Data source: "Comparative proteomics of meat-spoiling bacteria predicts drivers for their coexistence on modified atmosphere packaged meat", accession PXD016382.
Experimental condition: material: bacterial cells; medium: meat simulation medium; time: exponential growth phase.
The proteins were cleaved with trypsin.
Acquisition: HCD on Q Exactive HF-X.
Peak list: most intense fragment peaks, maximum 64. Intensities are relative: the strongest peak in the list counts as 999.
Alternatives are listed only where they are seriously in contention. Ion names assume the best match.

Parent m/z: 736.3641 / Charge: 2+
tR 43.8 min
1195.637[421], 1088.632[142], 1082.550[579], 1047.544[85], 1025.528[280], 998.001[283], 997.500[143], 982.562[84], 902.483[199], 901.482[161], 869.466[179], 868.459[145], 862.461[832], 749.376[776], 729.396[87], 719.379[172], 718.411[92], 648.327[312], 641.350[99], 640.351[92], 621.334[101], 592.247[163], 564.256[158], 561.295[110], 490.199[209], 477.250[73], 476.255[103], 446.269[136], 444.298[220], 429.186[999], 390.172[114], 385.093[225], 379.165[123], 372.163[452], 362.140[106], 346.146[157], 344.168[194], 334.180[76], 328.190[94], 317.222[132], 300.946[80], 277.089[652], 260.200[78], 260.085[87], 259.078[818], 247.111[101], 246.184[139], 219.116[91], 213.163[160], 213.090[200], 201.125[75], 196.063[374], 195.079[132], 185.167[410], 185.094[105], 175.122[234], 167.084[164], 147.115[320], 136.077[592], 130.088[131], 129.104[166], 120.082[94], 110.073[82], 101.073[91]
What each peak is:
429.186	b4-H2O
862.461	y8
259.078	b2-H2O
749.376	y7
277.089	b2
136.077	imm(Y)
1082.550	y10
372.163	b3-H2O
1195.637	y11
147.115	y1
648.327	y6
1025.528	y9
213.090	b2-CH4SO
129.104	y1-H2O
592.247	b5-H2O
246.184	y2
446.269	y4
317.222	y3
130.088	y1-NH3
390.172	b3
561.295	y5
334.180	LGY internal
Call: EM(ox)LGYLTSDEAVK [0.99]
PTMs: oxidation on M2
Molecular formula: C63H102N14O24S
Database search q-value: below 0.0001
Source protein: Quaternary amine transport ATP-binding protein (KIJ07_03275, A0ABS7V251)
Position in protein: 315-327
Precursor neutral mass: 1470.714 Da
Residues whose order the peaks leave open: E1-M2